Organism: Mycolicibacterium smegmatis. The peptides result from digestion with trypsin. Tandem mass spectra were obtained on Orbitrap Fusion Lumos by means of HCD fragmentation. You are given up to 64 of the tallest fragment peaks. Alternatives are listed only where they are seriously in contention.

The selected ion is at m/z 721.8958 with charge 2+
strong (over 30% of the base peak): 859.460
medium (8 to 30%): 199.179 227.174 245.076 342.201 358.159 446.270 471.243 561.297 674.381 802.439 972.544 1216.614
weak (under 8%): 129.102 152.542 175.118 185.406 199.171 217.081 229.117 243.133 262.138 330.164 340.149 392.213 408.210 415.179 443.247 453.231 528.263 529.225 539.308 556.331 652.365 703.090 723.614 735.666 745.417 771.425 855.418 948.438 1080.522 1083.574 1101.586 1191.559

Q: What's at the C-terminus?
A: R, that is, arginine.

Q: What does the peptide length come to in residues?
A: 14 residues.

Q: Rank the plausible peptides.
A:
* LLDELGGALDATVR (almost certain, 99%)

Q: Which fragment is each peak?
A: 175.118 y_1, 446.270 y_4, 561.297 y_5, 674.381 y_6, 745.417 y_7, 802.439 y_8, 859.460 y_9, 972.544 y_10, 1101.586 y_11, 1216.614 y_12, 227.174 b_2, 342.201 b_3, 471.243 b_4, 1083.574 y_11-H2O, 453.231 b_4-H2O, 199.179 a_2, 443.247 a_4, 217.081 int(DE-CO), 229.117 int(LD), 243.133 int(EL), 245.076 int(DE), 340.149 int(LDE-H2O), 358.159 int(LDE)
Further peaks fit a co-eluting peptide: LGEDNINVVEGNEQFISASK [z=3] - 392.213 y_4, 415.179 b_4, 529.225 b_5, 652.365 y_6, 855.418 b_8, 1080.522 y_10